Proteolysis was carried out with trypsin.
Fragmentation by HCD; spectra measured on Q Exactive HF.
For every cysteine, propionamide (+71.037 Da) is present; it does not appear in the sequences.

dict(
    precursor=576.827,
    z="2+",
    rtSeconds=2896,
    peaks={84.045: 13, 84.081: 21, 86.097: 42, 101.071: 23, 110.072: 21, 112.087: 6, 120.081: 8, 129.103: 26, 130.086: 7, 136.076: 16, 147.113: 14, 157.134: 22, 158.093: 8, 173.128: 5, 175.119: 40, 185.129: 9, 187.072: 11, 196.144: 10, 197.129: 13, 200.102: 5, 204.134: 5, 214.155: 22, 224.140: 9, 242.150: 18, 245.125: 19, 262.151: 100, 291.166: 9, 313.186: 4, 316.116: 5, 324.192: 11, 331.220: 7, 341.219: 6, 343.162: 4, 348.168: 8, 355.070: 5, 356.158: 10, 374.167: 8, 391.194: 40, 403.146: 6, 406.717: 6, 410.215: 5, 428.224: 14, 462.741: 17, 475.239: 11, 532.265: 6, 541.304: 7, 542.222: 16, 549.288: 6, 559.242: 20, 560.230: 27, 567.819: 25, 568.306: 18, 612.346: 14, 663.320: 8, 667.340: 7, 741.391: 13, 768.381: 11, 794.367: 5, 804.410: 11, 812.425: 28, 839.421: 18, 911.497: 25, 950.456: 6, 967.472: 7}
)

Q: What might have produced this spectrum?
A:
1) QLVAEAIHSGK (confidence 99%)

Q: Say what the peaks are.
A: y1 = 147.113 | y2 = 204.134 | y3 = 291.166 | y4 = 428.224 | y7 = 741.391 | y8 = 812.425 | y8^2+ = 406.717 | y9 = 911.497 | b2 = 242.150 | b3 = 341.219 | b5 = 541.304 | y1-H2O = 129.103 | y1-NH3 = 130.086 | y4-H2O = 410.215 | y5-H2O^2+ = 262.151 | b2-H2O = 224.140 | b3-NH3 = 324.192 | a1 = 101.071 | a2 = 214.155 | parent-H2O^2+ = 567.819 | parent-NH3^2+ = 568.306 | AI-CO internal = 157.134 | AI internal = 185.129 | imm(E-H2O) = 84.045 | imm(K-NH3) = 84.081 | imm(L/I) = 86.097 | imm(H) = 110.072

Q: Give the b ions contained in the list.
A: b2, b3 and b5.

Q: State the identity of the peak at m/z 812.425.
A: m/z 812.425 is y8: the last 8 residues (AEAIHSGK), charge 1+.